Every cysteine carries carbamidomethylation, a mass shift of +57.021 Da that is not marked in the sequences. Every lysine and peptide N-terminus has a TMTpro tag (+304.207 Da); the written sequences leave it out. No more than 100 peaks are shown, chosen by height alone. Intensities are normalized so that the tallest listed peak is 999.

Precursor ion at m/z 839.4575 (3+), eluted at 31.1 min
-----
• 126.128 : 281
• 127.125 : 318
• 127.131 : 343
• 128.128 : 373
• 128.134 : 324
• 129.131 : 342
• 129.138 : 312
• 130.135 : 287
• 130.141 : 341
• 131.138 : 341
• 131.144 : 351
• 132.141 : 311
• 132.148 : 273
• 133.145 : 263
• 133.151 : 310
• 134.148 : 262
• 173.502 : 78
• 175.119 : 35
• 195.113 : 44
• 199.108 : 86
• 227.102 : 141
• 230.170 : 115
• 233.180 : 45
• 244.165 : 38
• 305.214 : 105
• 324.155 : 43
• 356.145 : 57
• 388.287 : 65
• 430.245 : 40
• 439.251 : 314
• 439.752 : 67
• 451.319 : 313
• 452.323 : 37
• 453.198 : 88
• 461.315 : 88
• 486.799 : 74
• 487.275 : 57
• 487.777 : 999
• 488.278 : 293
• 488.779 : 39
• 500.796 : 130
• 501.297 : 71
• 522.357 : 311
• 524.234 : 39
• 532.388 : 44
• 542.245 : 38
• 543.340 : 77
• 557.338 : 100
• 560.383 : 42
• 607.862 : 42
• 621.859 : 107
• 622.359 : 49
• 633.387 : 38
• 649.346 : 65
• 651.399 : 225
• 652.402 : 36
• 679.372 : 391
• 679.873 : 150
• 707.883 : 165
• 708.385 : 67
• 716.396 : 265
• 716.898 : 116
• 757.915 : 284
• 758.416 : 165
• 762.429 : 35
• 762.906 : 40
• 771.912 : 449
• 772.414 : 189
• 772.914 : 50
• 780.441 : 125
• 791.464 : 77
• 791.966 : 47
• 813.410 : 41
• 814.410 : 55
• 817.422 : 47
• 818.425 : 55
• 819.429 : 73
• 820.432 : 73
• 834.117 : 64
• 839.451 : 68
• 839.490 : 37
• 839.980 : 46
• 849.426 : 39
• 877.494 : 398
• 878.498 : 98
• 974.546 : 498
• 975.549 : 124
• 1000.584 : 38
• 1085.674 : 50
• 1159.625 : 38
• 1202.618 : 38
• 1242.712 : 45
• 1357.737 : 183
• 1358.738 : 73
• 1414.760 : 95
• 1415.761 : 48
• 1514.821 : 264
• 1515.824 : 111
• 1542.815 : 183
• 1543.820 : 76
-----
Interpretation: RVPSQQIEDGQPPEEAK, probability 0.99
PTMs: only the fixed ones
Chemical formula: C96[13C]14H180N26[15N]4O36
Calculated monoisotopic mass: 2515.3528 Da
Intensity explained: 85%
Matched peaks: 126.128 = tag reporter; 127.125 = tag reporter; 127.131 = tag reporter; 128.128 = tag reporter; 128.134 = tag reporter; 129.131 = tag reporter; 129.138 = tag reporter; 130.135 = tag reporter; 130.141 = tag reporter; 131.138 = tag reporter; 131.144 = tag reporter; 132.141 = tag reporter; 132.148 = tag reporter; 133.145 = tag reporter; 133.151 = tag reporter; 134.148 = tag reporter; 195.113 = internal PP; 199.108 = internal PE-CO; 227.102 = internal PE; 305.214 = cleaved tag; 324.155 = internal PPE; 356.145 = internal PEE; 430.245 = y5-H2O(2+); 439.251 = y5(2+); 439.752 = y5(2+)+i; 451.319 = y1; 452.323 = y1+i; 453.198 = internal PPEE; 461.315 = b1; 487.777 = y6(2+); 488.278 = y6(2+)+i; 488.779 = y6(2+)+2i; 500.796 = b6(2+); 501.297 = b6(2+)+i; 522.357 = y2; 524.234 = internal PPEEA; 532.388 = a2; 557.338 = b7(2+); 560.383 = b2; 621.859 = b8(2+); 622.359 = b8(2+)+i; 633.387 = y3-H2O; 651.399 = y3; 652.402 = y3+i; 679.372 = b9(2+); 679.873 = b9(2+)+i; 707.883 = b10(2+); 708.385 = b10(2+)+i; 762.429 = y4-H2O; 762.906 = b11-H2O(2+); 771.912 = b11(2+); 772.414 = b11(2+)+i; 772.914 = b11(2+)+2i; 780.441 = y4; 814.410 = y12-NH3(2+); 839.451 = parent(3+); 877.494 = y5; 878.498 = y5+i; 974.546 = y6; 975.549 = y6+i; 1000.584 = b6; 1159.625 = y8; 1242.712 = b8; 1357.737 = b9; 1358.738 = b9+i; 1414.760 = b10; 1415.761 = b10+i; 1514.821 = a11; 1515.824 = a11+i; 1542.815 = b11; 1543.820 = b11+i

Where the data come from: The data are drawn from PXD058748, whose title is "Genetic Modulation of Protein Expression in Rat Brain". The sample under study is from Rattus norvegicus. Recorded for this sample: material: whole brain. Protease for the digest: trypsin. Instrument: Orbitrap Fusion (fragmentation by HCD).